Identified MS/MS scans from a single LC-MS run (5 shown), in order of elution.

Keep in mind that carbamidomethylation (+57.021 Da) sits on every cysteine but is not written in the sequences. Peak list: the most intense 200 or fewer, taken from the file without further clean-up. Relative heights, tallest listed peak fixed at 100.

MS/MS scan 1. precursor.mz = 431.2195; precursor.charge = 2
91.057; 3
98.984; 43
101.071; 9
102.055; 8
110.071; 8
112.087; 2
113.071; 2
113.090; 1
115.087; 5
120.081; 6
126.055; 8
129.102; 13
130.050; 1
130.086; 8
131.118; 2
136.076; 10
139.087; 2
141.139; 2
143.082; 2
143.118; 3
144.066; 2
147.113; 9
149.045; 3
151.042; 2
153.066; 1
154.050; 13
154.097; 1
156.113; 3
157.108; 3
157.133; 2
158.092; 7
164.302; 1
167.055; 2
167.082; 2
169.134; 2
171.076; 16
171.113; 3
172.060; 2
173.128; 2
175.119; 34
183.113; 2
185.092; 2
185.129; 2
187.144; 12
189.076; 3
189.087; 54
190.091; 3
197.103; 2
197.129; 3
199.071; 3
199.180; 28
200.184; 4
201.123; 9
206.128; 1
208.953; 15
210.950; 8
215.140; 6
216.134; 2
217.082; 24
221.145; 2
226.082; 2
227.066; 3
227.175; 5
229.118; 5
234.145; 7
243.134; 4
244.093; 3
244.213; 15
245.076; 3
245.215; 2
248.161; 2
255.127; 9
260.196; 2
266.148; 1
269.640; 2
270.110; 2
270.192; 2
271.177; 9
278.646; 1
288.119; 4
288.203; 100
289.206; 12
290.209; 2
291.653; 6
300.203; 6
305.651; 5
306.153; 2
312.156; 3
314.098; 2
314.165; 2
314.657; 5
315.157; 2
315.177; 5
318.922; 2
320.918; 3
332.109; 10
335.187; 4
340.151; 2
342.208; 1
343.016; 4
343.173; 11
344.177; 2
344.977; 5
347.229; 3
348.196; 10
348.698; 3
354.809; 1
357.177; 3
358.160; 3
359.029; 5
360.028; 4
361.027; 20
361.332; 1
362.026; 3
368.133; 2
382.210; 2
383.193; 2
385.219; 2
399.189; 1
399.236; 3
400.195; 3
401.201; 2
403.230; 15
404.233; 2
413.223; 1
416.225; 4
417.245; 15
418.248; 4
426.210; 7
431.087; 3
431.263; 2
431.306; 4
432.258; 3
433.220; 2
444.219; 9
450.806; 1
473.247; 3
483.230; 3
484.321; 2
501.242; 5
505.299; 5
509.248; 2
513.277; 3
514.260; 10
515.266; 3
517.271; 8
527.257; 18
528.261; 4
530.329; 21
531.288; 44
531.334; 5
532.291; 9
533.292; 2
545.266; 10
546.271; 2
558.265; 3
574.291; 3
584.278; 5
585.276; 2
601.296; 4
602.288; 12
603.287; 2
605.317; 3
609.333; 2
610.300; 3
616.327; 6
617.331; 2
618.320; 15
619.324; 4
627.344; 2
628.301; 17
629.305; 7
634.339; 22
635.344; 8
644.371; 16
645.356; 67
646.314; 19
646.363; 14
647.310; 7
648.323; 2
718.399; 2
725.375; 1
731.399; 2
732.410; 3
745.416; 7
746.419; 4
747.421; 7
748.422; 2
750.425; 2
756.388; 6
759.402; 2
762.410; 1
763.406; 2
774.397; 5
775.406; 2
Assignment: SEDIEIR
ID confidence: 0.99
Elemental formula: C35H60N10O15
Bonds covered: 6 of 6
Fragment annotation: imm E at 102.055 | imm R-17 at 112.087 | y1-18 at 157.108 | y1-17 at 158.092 | y1 at 175.119 | a2 at 189.087 | a2 iso1 at 190.091 | b2-18 at 199.071 | b2 at 217.082 | y2-18 at 270.192 | y2-17 at 271.177 | y2 at 288.203 | y2 iso1 at 289.206 | y2 iso2 at 290.209 | b3-18 at 314.098 | b3 at 332.109 | internal EDI-18 at 340.151 | internal EDI at 358.160 | y3-18 at 399.236 | y3 at 417.245 | y3 iso1 at 418.248 | y4 at 530.329 | y4 iso1 at 531.334 | y5-18 at 627.344 | y5 at 645.356 | y5 iso1 at 646.363 | y6-18 at 756.388 | y6 at 774.397 | y6 iso1 at 775.406
Looks chimeric with: RGETTTIQDLR, 3+, precursor 430.57. Ions: b3 at 343.173 | y3 at 403.230 | b4 at 444.219 | y4 at 531.288 | b5 at 545.266 | y5 at 644.371 | b6 at 646.314 | y6 at 745.416 | b7 at 759.402

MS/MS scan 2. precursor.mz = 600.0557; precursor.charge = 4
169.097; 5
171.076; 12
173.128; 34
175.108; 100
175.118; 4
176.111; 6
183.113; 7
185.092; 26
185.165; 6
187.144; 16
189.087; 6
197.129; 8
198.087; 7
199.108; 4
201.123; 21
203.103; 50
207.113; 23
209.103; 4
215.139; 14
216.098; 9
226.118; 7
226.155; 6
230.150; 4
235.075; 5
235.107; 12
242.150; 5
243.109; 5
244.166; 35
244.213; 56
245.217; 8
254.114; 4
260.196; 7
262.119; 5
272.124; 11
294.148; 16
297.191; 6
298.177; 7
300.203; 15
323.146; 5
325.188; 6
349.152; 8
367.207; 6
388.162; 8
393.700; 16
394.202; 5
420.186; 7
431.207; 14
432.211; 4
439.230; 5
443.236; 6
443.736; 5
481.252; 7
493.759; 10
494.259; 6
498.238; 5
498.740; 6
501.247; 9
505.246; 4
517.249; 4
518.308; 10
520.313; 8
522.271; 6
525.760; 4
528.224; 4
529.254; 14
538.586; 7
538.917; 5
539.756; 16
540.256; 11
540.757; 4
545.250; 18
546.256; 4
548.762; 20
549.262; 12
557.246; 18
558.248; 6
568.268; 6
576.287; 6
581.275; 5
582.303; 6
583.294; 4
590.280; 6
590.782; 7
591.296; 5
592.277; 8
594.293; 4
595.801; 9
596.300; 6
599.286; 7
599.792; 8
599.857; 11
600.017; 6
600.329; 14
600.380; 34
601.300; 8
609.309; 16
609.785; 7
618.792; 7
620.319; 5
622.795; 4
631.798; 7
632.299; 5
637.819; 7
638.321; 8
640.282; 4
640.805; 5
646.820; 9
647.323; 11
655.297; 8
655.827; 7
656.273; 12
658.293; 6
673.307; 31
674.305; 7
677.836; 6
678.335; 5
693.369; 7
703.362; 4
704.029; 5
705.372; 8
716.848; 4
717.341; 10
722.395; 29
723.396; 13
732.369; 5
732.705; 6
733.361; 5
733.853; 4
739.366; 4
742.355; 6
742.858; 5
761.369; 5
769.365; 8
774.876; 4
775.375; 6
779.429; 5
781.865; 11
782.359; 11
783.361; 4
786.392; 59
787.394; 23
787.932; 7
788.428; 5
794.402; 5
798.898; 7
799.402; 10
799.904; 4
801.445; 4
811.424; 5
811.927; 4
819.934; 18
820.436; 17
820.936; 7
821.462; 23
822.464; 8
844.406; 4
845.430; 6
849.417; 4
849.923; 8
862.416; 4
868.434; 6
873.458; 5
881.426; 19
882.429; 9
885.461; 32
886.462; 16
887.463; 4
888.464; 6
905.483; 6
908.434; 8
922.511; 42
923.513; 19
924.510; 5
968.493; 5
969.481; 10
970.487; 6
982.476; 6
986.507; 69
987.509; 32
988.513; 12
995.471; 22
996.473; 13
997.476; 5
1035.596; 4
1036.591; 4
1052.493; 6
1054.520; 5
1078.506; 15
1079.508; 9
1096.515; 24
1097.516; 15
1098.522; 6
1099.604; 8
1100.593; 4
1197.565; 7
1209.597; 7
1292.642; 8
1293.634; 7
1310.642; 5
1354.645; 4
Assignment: TTSFNAHPAGVNTLTVIQNHM[+15.9949]K
ID confidence: 0.99
Elemental formula: C103H165N31O33S
Bonds covered: 12 of 21
Organism: Entamoeba histolytica
Fragment annotation: a2 at 175.108 | a2 iso1 at 176.111 | b2-18 at 185.092 | b2 at 203.103 | internal PAG at 226.118 | y2-64 at 230.150 | b3-18 at 272.124 | y2 at 294.148 | internal NAH at 323.146 | internal PAGV at 325.188 | internal SFN at 349.152 | y3-64 at 367.207 | y6^2+ at 393.700 | y6^2+ iso1 at 394.202 | b8-17^2+ at 420.186 | y3 at 431.207 | y3 iso1 at 432.211 | internal PAGVN at 439.230 | y7^2+ at 443.236 | y7^2+ iso1 at 443.736 | y4-64 at 481.252 | y8^2+ at 493.759 | y8^2+ iso1 at 494.259 | y4-17 at 528.224 | y4 at 545.250 | y4 iso1 at 546.256 | b12-18^2+ at 590.280 | b12-18^2+ iso1 at 590.782 | parent-17^4+ at 595.801 | y5-64 at 609.309 | b13-18^2+ at 640.805 | y5 at 673.307 | y5 iso1 at 674.305 | y19^3+ at 703.362 | y6-64 at 722.395 | y6-64 iso1 at 723.396 | y20^3+ at 732.369 | y20^3+ iso1 at 732.705 | y6-17 at 769.365 | y6 at 786.392 | y6 iso1 at 787.394 | y15-64^2+ at 787.932 | y15-64^2+ iso1 at 788.428 | y15-17^2+ at 811.424 | y15-17^2+ iso1 at 811.927 | y15^2+ at 819.934 | y15^2+ iso1 at 820.436 | y15^2+ iso2 at 820.936 | y7-64 at 821.462 | y7-64 iso1 at 822.464 | y7-17 at 868.434 | y7 at 885.461 | y7 iso1 at 886.462 | y7 iso2 at 887.463 | y16^2+ at 888.464 | y8-64 at 922.511 | y8-64 iso1 at 923.513 | y8-64 iso2 at 924.510 | y8-18 at 968.493 | y8-17 at 969.481 | y8-17 iso1 at 970.487 | y8 at 986.507 | y8 iso1 at 987.509 | y8 iso2 at 988.513 | y9-64 at 1035.596 | y9-64 iso1 at 1036.591 | b12 at 1197.565

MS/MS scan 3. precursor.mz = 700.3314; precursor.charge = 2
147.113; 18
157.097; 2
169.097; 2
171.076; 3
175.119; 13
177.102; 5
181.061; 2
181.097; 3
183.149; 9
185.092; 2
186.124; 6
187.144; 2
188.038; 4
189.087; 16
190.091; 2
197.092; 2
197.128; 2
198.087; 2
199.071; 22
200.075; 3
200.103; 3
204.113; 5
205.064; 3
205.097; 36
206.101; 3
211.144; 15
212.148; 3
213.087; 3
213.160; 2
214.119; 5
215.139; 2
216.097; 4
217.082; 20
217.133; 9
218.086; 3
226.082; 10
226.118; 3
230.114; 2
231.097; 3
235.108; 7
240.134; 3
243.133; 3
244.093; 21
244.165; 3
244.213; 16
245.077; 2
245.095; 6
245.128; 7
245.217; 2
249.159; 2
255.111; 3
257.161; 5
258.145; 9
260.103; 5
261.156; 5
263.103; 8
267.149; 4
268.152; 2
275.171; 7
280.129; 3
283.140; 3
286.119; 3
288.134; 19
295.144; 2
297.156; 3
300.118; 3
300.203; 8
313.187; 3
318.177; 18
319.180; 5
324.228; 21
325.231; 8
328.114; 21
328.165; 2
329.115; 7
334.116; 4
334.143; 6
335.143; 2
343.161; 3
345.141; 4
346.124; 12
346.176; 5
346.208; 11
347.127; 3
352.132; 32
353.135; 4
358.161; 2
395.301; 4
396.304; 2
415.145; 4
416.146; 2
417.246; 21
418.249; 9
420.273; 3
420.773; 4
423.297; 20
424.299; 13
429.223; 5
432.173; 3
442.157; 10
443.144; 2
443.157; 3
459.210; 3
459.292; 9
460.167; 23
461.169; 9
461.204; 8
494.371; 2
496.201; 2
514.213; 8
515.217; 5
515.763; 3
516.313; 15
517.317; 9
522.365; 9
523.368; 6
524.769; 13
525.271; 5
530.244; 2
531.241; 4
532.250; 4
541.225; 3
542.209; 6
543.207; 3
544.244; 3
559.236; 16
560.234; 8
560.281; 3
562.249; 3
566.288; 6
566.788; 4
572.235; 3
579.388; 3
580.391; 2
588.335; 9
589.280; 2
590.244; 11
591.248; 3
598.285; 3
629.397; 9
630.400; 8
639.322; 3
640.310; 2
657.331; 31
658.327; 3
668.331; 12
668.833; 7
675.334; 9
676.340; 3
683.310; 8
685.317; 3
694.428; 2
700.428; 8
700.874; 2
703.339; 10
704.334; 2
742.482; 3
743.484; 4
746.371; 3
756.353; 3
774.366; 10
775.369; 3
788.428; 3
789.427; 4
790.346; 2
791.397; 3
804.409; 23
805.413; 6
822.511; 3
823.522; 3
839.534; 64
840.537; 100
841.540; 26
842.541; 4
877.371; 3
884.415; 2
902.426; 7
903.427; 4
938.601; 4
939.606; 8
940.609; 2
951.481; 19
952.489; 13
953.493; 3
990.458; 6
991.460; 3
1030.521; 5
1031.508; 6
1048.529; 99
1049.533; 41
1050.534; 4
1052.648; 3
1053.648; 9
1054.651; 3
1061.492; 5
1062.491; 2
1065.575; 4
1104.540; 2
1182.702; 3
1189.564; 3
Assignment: FGM[+15.9949]PFTDELAQK
ID confidence: 0.99
Elemental formula: C63H94N14O20S
Bonds covered: 9 of 11
Organism: Entamoeba histolytica
Fragment annotation: y1 at 147.113 | a2 at 177.102 | b2 at 205.097 | b2 iso1 at 206.101 | y2-18 at 257.161 | y2-17 at 258.145 | y2 at 275.171 | b3-64 at 288.134 | internal LAQ at 313.187 | internal PFT-18 at 328.165 | internal PFT at 346.176 | y3 at 346.208 | b3 at 352.132 | b3 iso1 at 353.135 | internal DEL at 358.161 | internal TDEL at 459.210 | y4 at 459.292 | internal PFTD at 461.204 | y9-18^2+ at 515.763 | y9^2+ at 524.769 | y9^2+ iso1 at 525.271 | y10-64^2+ at 566.288 | y10-64^2+ iso1 at 566.788 | y5 at 588.335 | y10-18^2+ at 589.280 | internal PFTDE at 590.244 | internal PFTDE iso1 at 591.248 | y10^2+ at 598.285 | parent-64^2+ at 668.331 | parent-64^2+ iso1 at 668.833 | y7 at 804.409 | y7 iso1 at 805.413 | b8-64 at 877.371 | y8 at 951.481 | y8 iso1 at 952.489 | y8 iso2 at 953.493 | b9-64 at 990.458 | b9-64 iso1 at 991.460 | y9-18 at 1030.521 | y9-17 at 1031.508 | y9 at 1048.529 | y9 iso1 at 1049.533 | y9 iso2 at 1050.534 | b10-64 at 1061.492 | b10-64 iso1 at 1062.491
Looks chimeric with: DTENVPIIVVGNK, 2+, precursor 699.38. Ions: b2 at 217.082 | y2 at 261.156 | y3 at 318.177 | b3 at 346.124 | y4 at 417.246 | b4 at 460.167 | y5 at 516.313 | b5 at 559.236 | y6 at 629.397 | y7 at 742.482 | y8 at 839.534 | y9 at 938.601 | y10 at 1052.648

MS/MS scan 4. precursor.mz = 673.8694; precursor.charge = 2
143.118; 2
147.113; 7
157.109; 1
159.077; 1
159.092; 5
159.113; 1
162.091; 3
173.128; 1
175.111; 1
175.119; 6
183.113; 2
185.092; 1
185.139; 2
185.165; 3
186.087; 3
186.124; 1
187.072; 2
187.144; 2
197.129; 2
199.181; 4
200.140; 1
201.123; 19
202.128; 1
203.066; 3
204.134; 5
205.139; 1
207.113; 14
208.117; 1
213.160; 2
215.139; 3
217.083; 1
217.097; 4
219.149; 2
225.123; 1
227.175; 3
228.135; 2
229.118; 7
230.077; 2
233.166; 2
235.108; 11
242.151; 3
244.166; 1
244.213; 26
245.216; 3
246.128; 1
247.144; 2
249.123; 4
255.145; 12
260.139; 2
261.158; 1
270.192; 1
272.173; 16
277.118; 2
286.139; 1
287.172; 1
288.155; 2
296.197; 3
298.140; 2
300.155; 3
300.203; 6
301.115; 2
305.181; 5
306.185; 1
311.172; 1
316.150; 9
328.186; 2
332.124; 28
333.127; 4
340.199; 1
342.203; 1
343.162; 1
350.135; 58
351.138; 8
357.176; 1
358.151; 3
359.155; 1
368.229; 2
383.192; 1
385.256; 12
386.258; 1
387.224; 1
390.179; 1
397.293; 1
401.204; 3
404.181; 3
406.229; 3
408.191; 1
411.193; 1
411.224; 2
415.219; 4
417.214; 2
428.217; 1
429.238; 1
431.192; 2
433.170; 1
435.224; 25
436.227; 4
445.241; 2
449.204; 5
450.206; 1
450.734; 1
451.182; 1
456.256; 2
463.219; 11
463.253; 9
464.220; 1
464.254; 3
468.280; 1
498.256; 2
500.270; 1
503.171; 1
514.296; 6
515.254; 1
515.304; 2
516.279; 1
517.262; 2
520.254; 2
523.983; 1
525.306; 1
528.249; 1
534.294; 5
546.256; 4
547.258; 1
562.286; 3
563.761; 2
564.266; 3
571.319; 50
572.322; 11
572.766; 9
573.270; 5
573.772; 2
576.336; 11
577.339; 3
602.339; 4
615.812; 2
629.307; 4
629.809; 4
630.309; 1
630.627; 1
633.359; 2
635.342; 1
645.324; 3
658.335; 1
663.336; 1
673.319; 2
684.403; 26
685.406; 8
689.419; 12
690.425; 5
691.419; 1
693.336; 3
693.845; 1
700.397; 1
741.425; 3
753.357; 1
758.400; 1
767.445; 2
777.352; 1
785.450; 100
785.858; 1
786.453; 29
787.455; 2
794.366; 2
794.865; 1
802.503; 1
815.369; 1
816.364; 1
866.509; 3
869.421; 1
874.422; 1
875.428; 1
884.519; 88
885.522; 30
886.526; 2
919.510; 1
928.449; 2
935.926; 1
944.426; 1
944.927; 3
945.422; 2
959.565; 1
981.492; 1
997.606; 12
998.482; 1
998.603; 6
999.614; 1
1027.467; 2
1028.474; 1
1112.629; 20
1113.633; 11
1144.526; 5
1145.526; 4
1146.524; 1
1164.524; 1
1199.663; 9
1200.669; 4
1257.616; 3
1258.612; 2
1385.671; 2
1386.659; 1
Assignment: FSDIVTIGEIPR
ID confidence: 0.99
Elemental formula: C61H99N15O19
Bonds covered: 11 of 11
Organism: Entamoeba histolytica
Fragment annotation: y1-18 at 157.109 | internal GE-28 at 159.077 | internal VT-28 at 173.128 | y1 at 175.119 | internal VT-18 at 183.113 | internal IV-28 at 185.165 | internal GE at 187.072 | internal TI-28 at 187.144 | internal TI-18 at 197.129 | internal VT at 201.123 | internal VT iso1 at 202.128 | internal SD at 203.066 | a2 at 207.113 | a2 iso1 at 208.117 | internal IV at 213.160 | internal TI at 215.139 | b2-18 at 217.097 | internal DI at 229.118 | b2 at 235.108 | y2-17 at 255.145 | y2 at 272.173 | internal SDI-18 at 298.140 | internal IGE at 300.155 | internal SDI at 316.150 | internal DIV at 328.186 | b3-18 at 332.124 | b3-18 iso1 at 333.127 | b3 at 350.135 | b3 iso1 at 351.138 | y3-17 at 368.229 | y3 at 385.256 | y3 iso1 at 386.258 | internal TIGE at 401.204 | internal SDIV at 415.219 | a4 at 435.224 | a4 iso1 at 436.227 | b4 at 463.219 | b4 iso1 at 464.220 | y4 at 514.296 | y4 iso1 at 515.304 | a5 at 534.294 | b5 at 562.286 | y5 at 571.319 | y5 iso1 at 572.322 | a6 at 635.342 | b6-18 at 645.324 | b6 at 663.336 | y6 at 684.403 | y6 iso1 at 685.406 | b7-18 at 758.400 | y7-18 at 767.445 | y7 at 785.450 | y7 iso1 at 786.453 | y7 iso2 at 787.455 | y8-18 at 866.509 | y8 at 884.519 | y8 iso1 at 885.522 | y8 iso2 at 886.526 | y9 at 997.606 | y9 iso1 at 998.603 | y9 iso2 at 999.614 | y10 at 1112.629 | y10 iso1 at 1113.633 | y11 at 1199.663 | y11 iso1 at 1200.669
Looks chimeric with: FESHKGEITDIQSDANDILLGTTGK, 4+, precursor 673.09. Ions: y1 at 147.113 | y2 at 204.134 | b2 at 277.118 | y3 at 305.181 | y4 at 406.229 | y5 at 463.253 | y6 at 576.336 | b5 at 629.307 | y7 at 689.419 | y8 at 802.503 | b7 at 815.369 | b8 at 928.449 | b10 at 1144.526 | b11 at 1257.616 | b12 at 1385.671

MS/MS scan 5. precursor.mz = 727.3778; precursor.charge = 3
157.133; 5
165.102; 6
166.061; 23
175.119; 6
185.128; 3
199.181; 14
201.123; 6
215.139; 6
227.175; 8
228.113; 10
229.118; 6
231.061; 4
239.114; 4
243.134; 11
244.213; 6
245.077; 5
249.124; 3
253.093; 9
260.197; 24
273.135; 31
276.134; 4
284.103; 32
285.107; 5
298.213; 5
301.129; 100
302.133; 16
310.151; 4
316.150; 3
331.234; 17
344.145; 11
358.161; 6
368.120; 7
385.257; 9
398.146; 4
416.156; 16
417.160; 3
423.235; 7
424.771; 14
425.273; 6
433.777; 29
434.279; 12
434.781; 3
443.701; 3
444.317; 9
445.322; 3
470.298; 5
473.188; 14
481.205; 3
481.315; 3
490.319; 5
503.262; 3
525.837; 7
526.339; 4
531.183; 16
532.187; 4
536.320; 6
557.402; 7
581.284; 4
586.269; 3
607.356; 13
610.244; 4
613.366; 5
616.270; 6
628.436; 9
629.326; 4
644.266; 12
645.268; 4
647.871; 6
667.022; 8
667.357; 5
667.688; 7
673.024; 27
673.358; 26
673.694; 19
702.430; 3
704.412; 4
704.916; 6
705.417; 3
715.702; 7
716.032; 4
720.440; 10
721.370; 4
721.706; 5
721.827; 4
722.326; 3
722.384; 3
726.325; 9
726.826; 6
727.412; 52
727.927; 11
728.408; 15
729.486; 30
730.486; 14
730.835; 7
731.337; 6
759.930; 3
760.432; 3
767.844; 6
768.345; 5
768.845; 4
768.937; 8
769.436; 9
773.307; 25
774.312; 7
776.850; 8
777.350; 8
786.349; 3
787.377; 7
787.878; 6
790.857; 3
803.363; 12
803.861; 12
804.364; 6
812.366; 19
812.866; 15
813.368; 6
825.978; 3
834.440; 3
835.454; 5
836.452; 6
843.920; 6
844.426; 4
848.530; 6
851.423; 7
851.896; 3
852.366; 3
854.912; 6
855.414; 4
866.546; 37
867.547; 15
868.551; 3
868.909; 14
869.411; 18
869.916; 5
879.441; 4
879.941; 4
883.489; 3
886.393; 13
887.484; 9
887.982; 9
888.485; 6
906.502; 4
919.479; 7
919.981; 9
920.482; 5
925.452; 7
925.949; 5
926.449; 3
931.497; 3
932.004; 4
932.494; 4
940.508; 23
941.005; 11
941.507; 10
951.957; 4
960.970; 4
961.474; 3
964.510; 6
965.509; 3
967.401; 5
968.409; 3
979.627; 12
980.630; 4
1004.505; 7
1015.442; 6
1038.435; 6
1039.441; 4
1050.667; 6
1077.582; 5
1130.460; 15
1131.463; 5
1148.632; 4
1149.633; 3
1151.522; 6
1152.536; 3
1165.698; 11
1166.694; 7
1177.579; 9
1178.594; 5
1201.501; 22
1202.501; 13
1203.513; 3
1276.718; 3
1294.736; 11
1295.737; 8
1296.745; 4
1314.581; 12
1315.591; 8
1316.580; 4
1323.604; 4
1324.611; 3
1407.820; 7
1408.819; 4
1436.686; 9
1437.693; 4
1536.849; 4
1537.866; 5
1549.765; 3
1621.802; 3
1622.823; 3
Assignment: YHDDIELEDAIHTAILALK
ID confidence: 0.99
Elemental formula: C98H154N24O32
Bonds covered: 17 of 18
Organism: Entamoeba histolytica
Fragment annotation: internal AI-28 at 157.133 | internal AI at 185.128 | internal IL-28 at 199.181 | internal DI-28 at 201.123 | internal IE-28 at 215.139 | internal IL at 227.175 | internal DI at 229.118 | internal DD at 231.061 | internal HT at 239.114 | internal IE at 243.134 | internal ED at 245.077 | internal HD at 253.093 | y2 at 260.197 | a2 at 273.135 | internal AIL at 298.213 | b2 at 301.129 | b2 iso1 at 302.133 | internal HTA at 310.151 | y3 at 331.234 | internal DDI at 344.145 | internal DIE at 358.161 | internal HDD at 368.120 | b3-18 at 398.146 | b3 at 416.156 | b3 iso1 at 417.160 | internal AIHT at 423.235 | y8-18^2+ at 424.771 | y8-18^2+ iso1 at 425.273 | y8^2+ at 433.777 | y8^2+ iso1 at 434.279 | y8^2+ iso2 at 434.781 | b7^2+ at 443.701 | y4 at 444.317 | y4 iso1 at 445.322 | internal DDIE at 473.188 | internal HDDI at 481.205 | y9-18^2+ at 481.315 | y9^2+ at 490.319 | y10^2+ at 525.837 | y10^2+ iso1 at 526.339 | b4 at 531.183 | b4 iso1 at 532.187 | y5 at 557.402 | a5 at 616.270 | y6 at 628.436 | b5 at 644.266 | b5 iso1 at 645.268 | y12^2+ at 647.871 | y18^3+ at 673.024 | y18^3+ iso1 at 673.358 | y18^3+ iso2 at 673.694 | y13^2+ at 704.412 | y13^2+ iso1 at 704.916 | y13^2+ iso2 at 705.417 | parent-18^3+ at 721.370 | parent-18^3+ iso1 at 721.706 | y7 at 729.486 | y7 iso1 at 730.486 | y14-18^2+ at 759.930 | y14-18^2+ iso1 at 760.432 | b13-18^2+ at 767.844 | b13-18^2+ iso1 at 768.345 | b13-18^2+ iso2 at 768.845 | y14^2+ at 768.937 | y14^2+ iso1 at 769.436 | b6 at 773.307 | b6 iso1 at 774.312 | b13^2+ at 776.850 | b13^2+ iso1 at 777.350 | b14-18^2+ at 803.363 | b14-18^2+ iso1 at 803.861 | b14-18^2+ iso2 at 804.364 | b14^2+ at 812.366 | b14^2+ iso1 at 812.866 | b14^2+ iso2 at 813.368 | y8-18 at 848.530 | y8 at 866.546 | y8 iso1 at 867.547 | y8 iso2 at 868.551 | b15^2+ at 868.909 | b15^2+ iso1 at 869.411 | b15^2+ iso2 at 869.916 | b7 at 886.393 | b16^2+ at 925.452 | b16^2+ iso1 at 925.949 | b16^2+ iso2 at 926.449 | y17-18^2+ at 931.497 | y17-18^2+ iso1 at 932.004 | y17^2+ at 940.508 | y17^2+ iso1 at 941.005 | y17^2+ iso2 at 941.507 | b17-18^2+ at 951.957 | b17^2+ at 960.970 | b17^2+ iso1 at 961.474 | y9 at 979.627 | y9 iso1 at 980.630 | b8 at 1015.442 | y10 at 1050.667 | b9 at 1130.460 | b9 iso1 at 1131.463 | y11 at 1165.698 | y11 iso1 at 1166.694 | b10 at 1201.501 | b10 iso1 at 1202.501 | b10 iso2 at 1203.513 | y12-18 at 1276.718 | y12 at 1294.736 | y12 iso1 at 1295.737 | y12 iso2 at 1296.745 | b11 at 1314.581 | b11 iso1 at 1315.591 | y13 at 1407.820 | y13 iso1 at 1408.819 | y14 at 1536.849 | y14 iso1 at 1537.866

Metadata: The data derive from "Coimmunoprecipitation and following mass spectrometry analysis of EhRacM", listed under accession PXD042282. Material from Entamoeba histolytica HM-1:IMSS was analysed. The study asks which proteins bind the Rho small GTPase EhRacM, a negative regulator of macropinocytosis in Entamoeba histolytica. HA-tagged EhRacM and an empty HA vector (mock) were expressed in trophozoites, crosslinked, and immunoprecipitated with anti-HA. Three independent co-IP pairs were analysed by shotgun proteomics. DSP crosslinking, anti-HA agarose immunoprecipitation, HA-peptide elution; SP3 cleanup, reduction/alkylation, on-bead trypsin digestion; nanoLC C18 reverse-phase, Orbitrap Fusion Lumos DDA with HCD; Mascot/Scaffold search. Enzyme used for proteolysis: trypsin. Acquisition was done on Orbitrap Fusion Lumos.